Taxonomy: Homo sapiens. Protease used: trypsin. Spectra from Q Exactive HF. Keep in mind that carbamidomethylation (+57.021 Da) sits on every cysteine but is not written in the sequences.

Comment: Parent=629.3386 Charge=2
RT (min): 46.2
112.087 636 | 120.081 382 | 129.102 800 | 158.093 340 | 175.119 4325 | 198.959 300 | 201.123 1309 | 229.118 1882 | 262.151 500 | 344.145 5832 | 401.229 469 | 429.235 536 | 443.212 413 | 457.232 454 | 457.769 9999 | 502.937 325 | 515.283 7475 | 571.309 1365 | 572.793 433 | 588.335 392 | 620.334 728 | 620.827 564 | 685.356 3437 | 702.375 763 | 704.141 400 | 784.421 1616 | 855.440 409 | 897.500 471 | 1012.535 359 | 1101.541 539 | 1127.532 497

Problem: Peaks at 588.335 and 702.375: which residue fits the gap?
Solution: Observed 114.040, residue mass 114.043, matched to asparagine (N).

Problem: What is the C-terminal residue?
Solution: R = arginine.

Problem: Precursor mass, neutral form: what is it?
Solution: 1256.663 Da [(m/z − 1.00728) × 2].

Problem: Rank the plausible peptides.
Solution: LDDLVNWARR (99%)

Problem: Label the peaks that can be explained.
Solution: 457.769 (y(7)^2+), 515.283 (y(8)^2+), 344.145 (b(3)), 175.119 (y(1)), 685.356 (y(5)-NH3), 229.118 (b(2)), 784.421 (y(6)-NH3), 571.309 (y(4)-NH3), 201.123 (a(2)), 702.375 (y(5)), 620.334 (prec-H2O^2+), 112.087 (imm R-NH3), 620.827 (prec-NH3^2+), 429.235 (a(4)), 897.500 (y(7)-NH3), 401.229 (y(6)^2+), 457.232 (b(4)), 572.793 (y(9)^2+), 443.212 (internal-DDLV), 588.335 (y(4)), 1012.535 (y(8)-NH3), 158.093 (y(1)-NH3)

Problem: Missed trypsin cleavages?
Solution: 1 in total, after R9.

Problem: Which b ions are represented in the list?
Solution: b2, b3 and b4.

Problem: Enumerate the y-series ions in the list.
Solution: y1, y4, y5, y6, y7, y8 and y9.